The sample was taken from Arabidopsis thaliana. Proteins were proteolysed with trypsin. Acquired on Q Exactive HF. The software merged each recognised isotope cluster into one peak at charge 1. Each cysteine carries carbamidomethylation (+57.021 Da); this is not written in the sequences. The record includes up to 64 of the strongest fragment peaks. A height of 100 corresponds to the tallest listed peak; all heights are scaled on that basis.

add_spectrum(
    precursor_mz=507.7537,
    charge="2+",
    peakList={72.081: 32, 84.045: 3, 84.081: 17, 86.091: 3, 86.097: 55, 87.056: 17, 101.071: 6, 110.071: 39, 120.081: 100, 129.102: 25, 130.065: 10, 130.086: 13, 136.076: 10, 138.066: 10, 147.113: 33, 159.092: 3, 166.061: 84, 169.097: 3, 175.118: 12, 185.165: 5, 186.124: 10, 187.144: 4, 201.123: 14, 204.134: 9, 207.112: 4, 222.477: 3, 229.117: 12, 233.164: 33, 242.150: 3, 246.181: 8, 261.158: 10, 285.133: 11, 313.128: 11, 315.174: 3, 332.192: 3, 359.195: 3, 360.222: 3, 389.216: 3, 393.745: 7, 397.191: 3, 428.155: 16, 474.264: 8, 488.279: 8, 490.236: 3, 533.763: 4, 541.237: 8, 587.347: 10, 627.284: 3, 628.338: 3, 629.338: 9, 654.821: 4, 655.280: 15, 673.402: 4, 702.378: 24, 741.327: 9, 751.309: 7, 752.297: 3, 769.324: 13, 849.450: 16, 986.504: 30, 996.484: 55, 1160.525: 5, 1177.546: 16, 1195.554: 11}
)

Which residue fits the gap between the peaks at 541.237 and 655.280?
A residue mass of 114.043, that of asparagine (N), matches the observed gap of 114.043.

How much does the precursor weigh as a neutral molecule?
1013.493 Da, where the mass equals 2 times (m/z − 1.00728).

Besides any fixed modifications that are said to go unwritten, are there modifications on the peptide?
Yes. Reportable: formylation on the N-terminus.

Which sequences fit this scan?
- [+27.9949]-HFDLNNVK, 90%

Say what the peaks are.
Imm-V	72.081
Imm-K-NH3	84.081
Imm-L/I	86.097
Imm-N	87.056
Imm-H	110.071
Imm-F	120.081
y1-H2O	129.102
y1-NH3	130.086
a1	138.066
y1	147.113
b1	166.061
internal DL-CO	201.123
internal DL	229.117
y2	246.181
a2	285.133
b2	313.128
y3	360.222
b3	428.155
y4	474.264
b4	541.237
y5	587.347
a5	627.284
b5	655.280
y6	702.378
a6	741.327
b6-H2O	751.309
b6-NH3	752.297
b6	769.324
y7	849.450

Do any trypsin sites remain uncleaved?
No missed cleavages.